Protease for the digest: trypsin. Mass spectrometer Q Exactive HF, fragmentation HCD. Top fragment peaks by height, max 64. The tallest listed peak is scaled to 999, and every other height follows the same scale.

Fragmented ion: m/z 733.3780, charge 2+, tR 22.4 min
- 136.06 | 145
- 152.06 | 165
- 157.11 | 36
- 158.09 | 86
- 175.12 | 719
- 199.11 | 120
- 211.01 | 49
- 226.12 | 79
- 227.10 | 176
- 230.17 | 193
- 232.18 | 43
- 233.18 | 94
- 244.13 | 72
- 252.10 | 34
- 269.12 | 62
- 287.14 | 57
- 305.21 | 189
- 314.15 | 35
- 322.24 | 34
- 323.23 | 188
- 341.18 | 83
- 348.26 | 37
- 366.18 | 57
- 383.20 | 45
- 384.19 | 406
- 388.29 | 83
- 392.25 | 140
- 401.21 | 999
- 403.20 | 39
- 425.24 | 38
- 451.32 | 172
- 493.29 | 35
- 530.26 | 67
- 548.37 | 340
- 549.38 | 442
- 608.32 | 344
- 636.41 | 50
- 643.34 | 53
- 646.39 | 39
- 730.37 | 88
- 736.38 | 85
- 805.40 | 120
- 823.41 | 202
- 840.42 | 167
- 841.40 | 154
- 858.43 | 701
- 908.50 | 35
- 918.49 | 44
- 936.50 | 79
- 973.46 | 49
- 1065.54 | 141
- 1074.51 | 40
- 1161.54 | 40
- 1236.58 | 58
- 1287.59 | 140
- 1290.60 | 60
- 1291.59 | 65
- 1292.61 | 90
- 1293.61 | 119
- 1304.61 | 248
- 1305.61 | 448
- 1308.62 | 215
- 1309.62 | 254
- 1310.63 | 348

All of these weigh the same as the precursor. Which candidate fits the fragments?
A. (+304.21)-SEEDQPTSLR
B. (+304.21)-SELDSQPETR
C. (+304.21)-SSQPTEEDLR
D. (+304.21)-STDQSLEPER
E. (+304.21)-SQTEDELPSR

D. b and y ions matched to peaks: 3 for A, 3 for B, 3 for C, 15 for D and 3 for E.

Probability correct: 0.99
Fragment ions:
mz,ion
175.12,y1
401.21,y3
530.26,y4
643.34,y5
730.37,y6
858.43,y7
973.46,y8
1074.51,y9
392.25,b1
493.29,b2
608.32,b3
736.38,b4
823.41,b5
936.50,b6
1065.54,b7
157.11,y1-H2O
158.09,y1-NH3
287.14,y2-NH3
383.20,y3-H2O
384.19,y3-NH3
840.42,y7-H2O
841.40,y7-NH3
805.40,b5-H2O
918.49,b6-H2O
908.50,a6
199.11,internal EP-CO
227.10,internal EP
305.21,intact tag